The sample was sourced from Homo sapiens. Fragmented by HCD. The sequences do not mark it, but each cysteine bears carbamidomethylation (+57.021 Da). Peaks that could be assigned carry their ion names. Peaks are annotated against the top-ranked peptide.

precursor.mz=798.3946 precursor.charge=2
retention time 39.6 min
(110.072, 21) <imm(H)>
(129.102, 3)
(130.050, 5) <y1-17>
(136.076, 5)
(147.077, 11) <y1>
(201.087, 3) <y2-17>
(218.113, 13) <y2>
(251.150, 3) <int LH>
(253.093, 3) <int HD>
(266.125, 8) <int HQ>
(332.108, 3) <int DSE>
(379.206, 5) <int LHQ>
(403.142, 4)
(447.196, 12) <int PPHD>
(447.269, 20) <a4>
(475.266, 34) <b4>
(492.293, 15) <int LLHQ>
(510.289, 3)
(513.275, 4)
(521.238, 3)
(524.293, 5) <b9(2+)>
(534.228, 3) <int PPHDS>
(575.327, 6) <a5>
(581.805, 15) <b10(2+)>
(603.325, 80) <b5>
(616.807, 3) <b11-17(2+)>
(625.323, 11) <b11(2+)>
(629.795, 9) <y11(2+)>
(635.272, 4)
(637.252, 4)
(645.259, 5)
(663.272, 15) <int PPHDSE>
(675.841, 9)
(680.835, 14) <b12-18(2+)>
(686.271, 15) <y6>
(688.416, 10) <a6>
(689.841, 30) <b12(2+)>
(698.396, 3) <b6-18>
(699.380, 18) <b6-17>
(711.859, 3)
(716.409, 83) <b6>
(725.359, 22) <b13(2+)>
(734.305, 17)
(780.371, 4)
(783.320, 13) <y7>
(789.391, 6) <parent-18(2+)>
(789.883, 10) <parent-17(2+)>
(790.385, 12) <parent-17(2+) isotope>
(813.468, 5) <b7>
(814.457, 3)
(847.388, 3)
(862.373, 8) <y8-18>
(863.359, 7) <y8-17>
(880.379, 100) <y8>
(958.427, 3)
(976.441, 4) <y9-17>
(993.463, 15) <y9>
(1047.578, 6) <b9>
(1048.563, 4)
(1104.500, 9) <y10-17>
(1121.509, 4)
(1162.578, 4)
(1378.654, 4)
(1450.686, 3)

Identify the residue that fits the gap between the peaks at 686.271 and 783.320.
Spacing 97.049 -> proline (P), residue mass 97.053.

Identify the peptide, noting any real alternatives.
[-17.0265]-QLLHQLPPHDSEAQ, firm